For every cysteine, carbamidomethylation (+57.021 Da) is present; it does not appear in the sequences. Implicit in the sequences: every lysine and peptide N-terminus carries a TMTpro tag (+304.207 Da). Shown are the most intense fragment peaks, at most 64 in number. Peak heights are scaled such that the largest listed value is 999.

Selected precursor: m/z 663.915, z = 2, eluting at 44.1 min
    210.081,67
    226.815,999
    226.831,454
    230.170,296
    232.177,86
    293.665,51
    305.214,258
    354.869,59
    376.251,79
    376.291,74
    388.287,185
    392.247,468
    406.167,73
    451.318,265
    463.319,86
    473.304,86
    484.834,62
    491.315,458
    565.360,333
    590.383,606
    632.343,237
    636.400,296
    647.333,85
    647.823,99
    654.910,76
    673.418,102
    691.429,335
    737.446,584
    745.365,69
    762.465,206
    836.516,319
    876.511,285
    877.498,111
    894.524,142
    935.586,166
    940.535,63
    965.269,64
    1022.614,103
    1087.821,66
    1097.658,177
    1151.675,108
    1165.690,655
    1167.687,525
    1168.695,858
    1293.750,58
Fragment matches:
b3+: 590.38
y4+: 737.45
b1+: 392.25
b2+: 491.32
b4+: 691.43
y2+: 565.36
y5+: 836.52
y3+: 636.40
b6+: 876.51
y1+: 451.32
tag ion: 305.21
b5+: 762.47
y6+: 935.59
b4-H2O+: 673.42
b2-H2O+: 473.30
a2+: 463.32
prec-H2O++: 654.91
ID: SVVTANK
How sure: 0.99
Mods: only the fixed ones; Calculated monoisotopic mass: 1325.8164 Da; Intensity explained: 45%; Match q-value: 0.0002; Protein match: Cytochrome c domain-containing protein (Bd2529, Q6MK81); Organism: Bdellovibrio bacteriovorus; Neutral mass: 1325.815 Da; Order taken from the database: none

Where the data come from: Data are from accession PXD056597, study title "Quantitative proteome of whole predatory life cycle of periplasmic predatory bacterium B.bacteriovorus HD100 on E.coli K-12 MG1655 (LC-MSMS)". In terms of species, the sample is from Bdellovibrio bacteriovorus HD100. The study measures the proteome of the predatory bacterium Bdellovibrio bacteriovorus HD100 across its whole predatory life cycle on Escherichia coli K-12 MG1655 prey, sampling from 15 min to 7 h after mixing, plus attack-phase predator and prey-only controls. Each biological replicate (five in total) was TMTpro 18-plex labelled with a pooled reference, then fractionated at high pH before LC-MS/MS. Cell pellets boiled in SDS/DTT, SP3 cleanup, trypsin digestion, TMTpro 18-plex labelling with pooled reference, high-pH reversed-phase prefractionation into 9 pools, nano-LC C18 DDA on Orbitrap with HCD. The protease here was trypsin. Instrument | Orbitrap Fusion Lumos.